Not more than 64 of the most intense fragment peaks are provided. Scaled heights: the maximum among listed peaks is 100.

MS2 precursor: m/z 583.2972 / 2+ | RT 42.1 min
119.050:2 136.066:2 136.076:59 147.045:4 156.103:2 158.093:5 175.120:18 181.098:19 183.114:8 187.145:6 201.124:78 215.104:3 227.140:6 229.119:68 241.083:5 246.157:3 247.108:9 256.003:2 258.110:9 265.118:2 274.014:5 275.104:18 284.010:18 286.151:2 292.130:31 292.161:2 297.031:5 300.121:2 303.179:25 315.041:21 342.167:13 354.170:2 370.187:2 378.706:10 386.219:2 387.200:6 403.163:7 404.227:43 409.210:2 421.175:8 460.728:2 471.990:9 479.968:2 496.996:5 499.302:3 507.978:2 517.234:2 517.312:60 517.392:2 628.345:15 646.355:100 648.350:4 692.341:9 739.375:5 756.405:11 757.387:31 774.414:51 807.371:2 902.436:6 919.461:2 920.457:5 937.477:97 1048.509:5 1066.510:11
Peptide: VEYQELTGAR (99%)
Elemental formula: C50H80N14O18; Monoisotopic mass: 1164.5775 Da; Explained intensity: 78%; Bonds covered: 8 of 9
Annotation:
mz,ion
136.076,imm(Y)
158.093,y(1)-NH3
175.120,y(1)
201.124,a(2)
229.119,b(2)
246.157,y(2)
258.110,int QE
286.151,y(3)-NH3
292.130,int YQ
303.179,y(3)
378.706,y(7)-H2O++
386.219,y(4)-H2O
387.200,y(4)-NH3
403.163,int EYQ-H2O
404.227,y(4)
421.175,int EYQ
460.728,y(8)-NH3++
499.302,y(5)-H2O
517.312,y(5)
628.345,y(6)-H2O
646.355,y(6)
756.405,y(7)-H2O
757.387,y(7)-NH3
774.414,y(7)
902.436,b(8)-H2O
919.461,y(8)-H2O
920.457,y(8)-NH3
937.477,y(8)
1048.509,y(9)-H2O

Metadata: Sample species: Homo sapiens. The technique used to fragment the peptides was HCD.